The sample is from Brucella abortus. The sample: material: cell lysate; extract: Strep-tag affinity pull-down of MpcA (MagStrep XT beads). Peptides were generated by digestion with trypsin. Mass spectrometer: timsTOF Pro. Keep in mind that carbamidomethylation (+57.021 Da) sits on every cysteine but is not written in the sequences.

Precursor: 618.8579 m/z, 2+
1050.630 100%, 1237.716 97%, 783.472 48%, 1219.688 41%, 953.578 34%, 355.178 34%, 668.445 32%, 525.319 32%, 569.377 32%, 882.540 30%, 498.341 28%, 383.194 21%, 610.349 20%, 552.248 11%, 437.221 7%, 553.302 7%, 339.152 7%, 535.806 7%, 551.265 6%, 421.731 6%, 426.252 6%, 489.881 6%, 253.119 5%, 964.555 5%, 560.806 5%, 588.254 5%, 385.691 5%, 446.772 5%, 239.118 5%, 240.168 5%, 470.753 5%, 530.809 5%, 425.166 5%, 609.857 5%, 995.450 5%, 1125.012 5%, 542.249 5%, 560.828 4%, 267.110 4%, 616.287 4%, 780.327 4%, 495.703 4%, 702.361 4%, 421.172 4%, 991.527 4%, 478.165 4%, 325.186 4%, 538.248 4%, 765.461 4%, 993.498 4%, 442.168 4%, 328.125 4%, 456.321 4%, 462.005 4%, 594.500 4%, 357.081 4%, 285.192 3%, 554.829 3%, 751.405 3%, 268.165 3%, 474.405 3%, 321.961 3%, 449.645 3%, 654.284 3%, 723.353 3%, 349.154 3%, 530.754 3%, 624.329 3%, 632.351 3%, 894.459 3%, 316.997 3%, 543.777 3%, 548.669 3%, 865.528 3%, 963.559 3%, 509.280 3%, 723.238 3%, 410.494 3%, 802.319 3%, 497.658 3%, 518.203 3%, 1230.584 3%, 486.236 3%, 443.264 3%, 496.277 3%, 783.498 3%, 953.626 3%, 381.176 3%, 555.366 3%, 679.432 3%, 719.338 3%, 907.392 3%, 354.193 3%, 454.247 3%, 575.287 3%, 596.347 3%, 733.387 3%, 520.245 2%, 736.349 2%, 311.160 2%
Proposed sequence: WPAVDVAPLIR, probability 99%
Calculated mass: 1235.7026 Da
Precursor mass error: -1.1 ppm
Taxon: Brucella abortus
Precursor neutral mass: 1235.701 Da
Order not shown by the fragments: P8-R11
Assigned peaks: 268.165 internal-PAV; 285.192 y5++; 355.178 b3; 383.194 internal-PAVD; 426.252 a4; 454.247 b4; 498.341 y4; 551.265 b5-H2O; 553.302 internal-PAVDVA; 569.377 y5; 609.857 precursor-H2O++; 610.349 precursor-NH3++; 668.445 y6; 765.461 y7-H2O; 783.472 y7; 882.540 y8; 953.578 y9; 1050.630 y10